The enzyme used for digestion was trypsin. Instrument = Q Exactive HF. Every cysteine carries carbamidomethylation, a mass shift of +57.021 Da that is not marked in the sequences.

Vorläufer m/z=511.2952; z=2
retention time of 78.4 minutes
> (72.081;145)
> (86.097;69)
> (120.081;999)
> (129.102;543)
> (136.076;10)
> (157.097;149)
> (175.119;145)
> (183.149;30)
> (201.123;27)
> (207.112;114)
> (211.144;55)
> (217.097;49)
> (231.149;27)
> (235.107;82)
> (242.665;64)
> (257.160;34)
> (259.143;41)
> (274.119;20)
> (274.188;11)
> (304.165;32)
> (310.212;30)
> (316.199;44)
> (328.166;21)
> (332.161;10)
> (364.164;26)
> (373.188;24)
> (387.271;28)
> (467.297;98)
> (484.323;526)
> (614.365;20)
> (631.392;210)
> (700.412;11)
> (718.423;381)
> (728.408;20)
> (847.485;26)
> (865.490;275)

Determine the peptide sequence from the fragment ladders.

The precursor at m/z 511.2952, charge 2+, has a neutral mass of 1020.576 Da.

From the C-terminus, the y series, with water plus one proton (19.018) as its origin:
y1 175.119: +156.101 = R
y2 274.188: +99.069 = V
y3 387.271: +113.083 = L/I
y4 484.323: +97.052 = P
y5 631.392: +147.069 = F
y6 718.423: +87.031 = S
y7 865.490: +147.067 = F
Between the last y ion and the whole peptide (MH+): 156.09 = a mass that would fit R, or G + V

b series from the N-terminal end, starting value H+ (1.007):
b? 157.097: +156.090 = a mass that would fit R, or G + V
b? 304.165: +147.068 = F

Reading, N- to C-terminus: {156.090}FSFPLVR (unresolved stretches are given as masses). Mass does not tell L from I, so L stands for either.

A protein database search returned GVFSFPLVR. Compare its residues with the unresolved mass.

- GV: calculated 156.090, observed 156.090
The peptide's calculated mass is 1020.576 Da.

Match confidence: almost certain
Identified fragments: 72.081 -> imm. V | 86.097 -> imm. L/I | 120.081 -> imm. F | 129.102 -> a(2) | 157.097 -> b(2) | 175.119 -> y(1) | 183.149 -> internal PL-CO | 207.112 -> internal FS-CO | 211.144 -> internal PL | 217.097 -> internal FS-H2O | 235.107 -> internal FS | 242.665 -> y(4)++ | 257.160 -> y(2)-NH3 | 274.188 -> y(2) | 304.165 -> b(3) | 310.212 -> internal PLV | 316.199 -> y(5)++ | 332.161 -> internal SFP | 373.188 -> b(4)-H2O | 387.271 -> y(3) | 467.297 -> y(4)-NH3 | 484.323 -> y(4) | 614.365 -> y(5)-NH3 | 631.392 -> y(5) | 700.412 -> y(6)-H2O | 718.423 -> y(6) | 865.490 -> y(7)